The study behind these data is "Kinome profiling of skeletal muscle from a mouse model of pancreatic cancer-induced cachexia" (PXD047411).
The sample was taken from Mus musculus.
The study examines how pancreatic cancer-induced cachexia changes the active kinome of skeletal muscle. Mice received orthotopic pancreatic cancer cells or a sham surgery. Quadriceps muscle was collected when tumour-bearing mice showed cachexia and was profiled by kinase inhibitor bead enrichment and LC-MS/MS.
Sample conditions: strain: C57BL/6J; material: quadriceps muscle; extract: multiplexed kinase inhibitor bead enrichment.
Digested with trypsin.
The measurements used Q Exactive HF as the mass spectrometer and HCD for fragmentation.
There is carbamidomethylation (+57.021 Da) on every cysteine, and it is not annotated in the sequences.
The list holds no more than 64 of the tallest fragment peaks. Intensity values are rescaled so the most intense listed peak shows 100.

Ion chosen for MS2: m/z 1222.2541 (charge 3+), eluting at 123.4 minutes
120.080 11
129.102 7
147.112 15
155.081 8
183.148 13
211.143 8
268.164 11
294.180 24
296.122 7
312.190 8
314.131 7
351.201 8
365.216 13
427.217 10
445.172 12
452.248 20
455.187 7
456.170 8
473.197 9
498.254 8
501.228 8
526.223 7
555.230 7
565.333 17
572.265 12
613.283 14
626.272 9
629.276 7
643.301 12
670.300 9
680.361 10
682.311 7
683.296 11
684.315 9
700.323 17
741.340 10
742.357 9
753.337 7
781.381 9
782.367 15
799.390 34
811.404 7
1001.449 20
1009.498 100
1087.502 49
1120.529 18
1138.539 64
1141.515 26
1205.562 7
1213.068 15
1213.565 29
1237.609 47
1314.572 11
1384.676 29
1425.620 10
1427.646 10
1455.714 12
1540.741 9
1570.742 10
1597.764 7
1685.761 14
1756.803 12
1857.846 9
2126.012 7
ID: VSAENAAGVSDPSEILGPLTADDAFVEPTMDLSAFK
How sure: 99%
Modifications: none | Error: -2.7 ppm | Share of listed intensity explained: 75% | Backbone bonds with an ion: 26 of 35 | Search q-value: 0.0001 | Protein: Titin (Ttn, A2ASS6) | Species: Mus musculus | Observed mass: 3663.740 Da
Labelled peaks: 147.112: y1 +K, 294.180: y2 +F, 365.216: y3 +A, 452.248: y4 +S, 565.333: y5 +L, 680.361: y6 +D, 811.404: y7 +M, 1009.498: y9 +PT, 1138.539: y10 +E, 1237.609: y11 +V, 1384.676: y12 +F, 1455.714: y13 +A, 1570.742: y14 +D, 1685.761: y15 +D, 1756.803: y16 +A, 1857.846: y17 +T, 501.228: b5, 572.265: b6 +A, 643.301: b7 +A, 700.323: b8 +G, 799.390: b9 +V, 1001.449: b11 +SD, 1314.572: b14 +PSE, 1427.646: b15 +I, 1540.741: b16 +L, 1597.764: b17 +G, 129.102: y1-H2O, 1120.529: y10-H2O, 626.272: b7-NH3, 682.311: b8-H2O, 683.296: b8-NH3, 781.381: b9-H2O, 782.367: b9-NH3, 155.081: internal GP, 183.148: internal PL-CO, 211.143: internal PL, 268.164: internal LGP, 296.122: internal PSE-H2O, 312.190: internal PLT, 314.131: internal PSE, 427.217: internal PSEI, 445.172: internal PTMD, 498.254: internal PLTAD, 613.283: internal PLTADD, 120.080: Imm-F